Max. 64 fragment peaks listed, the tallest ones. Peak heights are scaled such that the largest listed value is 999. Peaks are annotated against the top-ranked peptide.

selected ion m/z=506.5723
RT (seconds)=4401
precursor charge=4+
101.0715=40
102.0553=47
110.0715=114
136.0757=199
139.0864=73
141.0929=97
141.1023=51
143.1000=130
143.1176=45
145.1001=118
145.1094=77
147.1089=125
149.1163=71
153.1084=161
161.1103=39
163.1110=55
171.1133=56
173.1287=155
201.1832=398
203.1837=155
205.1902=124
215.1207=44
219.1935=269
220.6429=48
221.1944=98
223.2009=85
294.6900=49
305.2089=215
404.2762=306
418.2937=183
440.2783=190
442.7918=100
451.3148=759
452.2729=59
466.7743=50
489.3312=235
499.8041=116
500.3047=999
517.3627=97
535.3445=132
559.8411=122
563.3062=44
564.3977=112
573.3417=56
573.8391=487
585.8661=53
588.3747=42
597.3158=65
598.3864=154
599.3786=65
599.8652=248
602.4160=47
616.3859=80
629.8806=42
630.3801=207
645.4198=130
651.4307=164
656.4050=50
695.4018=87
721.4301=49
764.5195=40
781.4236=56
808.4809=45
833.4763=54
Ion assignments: 305.2089 -> whole tag, 442.7918 -> b2++, 451.3148 -> y1, 500.3047 -> b3++, 564.3977 -> y2, 573.8391 -> b4++, 630.3801 -> b5++, 651.4307 -> y3, 695.4018 -> int K[iTRAQ8plex]DF, 721.4301 -> b7-H2O++, 764.5195 -> y4, 808.4809 -> int K[iTRAQ8plex]DFL
Call: [iTRAQ8plex]-FK[iTRAQ8plex]DFLLSLK[iTRAQ8plex]
Confidence in the match: 99%
Mods: an iTRAQ 8-plex tag on the N-terminus, an iTRAQ 8-plex tag on K2 and an iTRAQ 8-plex tag on K9
Theoretical neutral mass: 2022.2646 Da
Intensity explained: 37%
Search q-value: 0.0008
Protein: Kinectin (KTN1, Q86UP2)
Protein positions: 284-292
Protein's organism: Homo sapiens
Measured neutral mass: 2022.260 Da

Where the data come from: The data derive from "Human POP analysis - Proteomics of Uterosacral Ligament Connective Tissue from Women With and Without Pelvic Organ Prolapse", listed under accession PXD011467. The material is from Homo sapiens. Sample conditions: material: uterosacral ligament connective tissue. Protein cleavage by trypsin. Mass spectrometer: Q Exactive.